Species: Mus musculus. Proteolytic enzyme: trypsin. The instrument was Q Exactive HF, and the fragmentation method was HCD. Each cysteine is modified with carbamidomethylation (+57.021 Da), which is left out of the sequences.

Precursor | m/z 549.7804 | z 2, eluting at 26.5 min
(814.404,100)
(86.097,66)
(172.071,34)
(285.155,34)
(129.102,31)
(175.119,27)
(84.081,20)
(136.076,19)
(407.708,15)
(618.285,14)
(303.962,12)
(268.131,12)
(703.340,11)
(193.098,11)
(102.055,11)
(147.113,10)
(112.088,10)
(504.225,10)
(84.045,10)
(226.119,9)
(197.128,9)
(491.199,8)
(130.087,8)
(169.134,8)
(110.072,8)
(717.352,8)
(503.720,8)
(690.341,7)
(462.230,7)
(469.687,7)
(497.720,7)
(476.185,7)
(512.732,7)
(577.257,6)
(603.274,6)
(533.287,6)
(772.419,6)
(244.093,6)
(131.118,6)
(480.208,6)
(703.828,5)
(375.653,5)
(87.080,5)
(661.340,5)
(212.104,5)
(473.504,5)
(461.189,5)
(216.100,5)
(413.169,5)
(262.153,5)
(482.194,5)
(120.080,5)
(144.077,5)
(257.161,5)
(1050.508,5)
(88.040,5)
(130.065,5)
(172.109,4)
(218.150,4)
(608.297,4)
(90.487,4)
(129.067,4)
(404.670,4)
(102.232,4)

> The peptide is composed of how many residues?
10 residues long.

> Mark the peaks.
imm. E-H2O 84.05, imm. L/I 86.10, imm. E 102.06, imm. R-NH3 112.09, a_2 144.08, int. PV-CO 169.13, b_2 172.07, y_1 175.12, int. PV 197.13, a_3 257.16, b_3-NH3 268.13, b_3 285.16, y_7^2 407.71, y_5 618.29, y_6 717.35, y_7 814.40

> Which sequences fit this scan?
NGLPVQEGER
Reliability: 99%

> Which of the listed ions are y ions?
y1, y5, y6 and y7.

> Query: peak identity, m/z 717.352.
The ion y_6 accounts for m/z 717.352: the last 6 residues (VQEGER), charge 1+.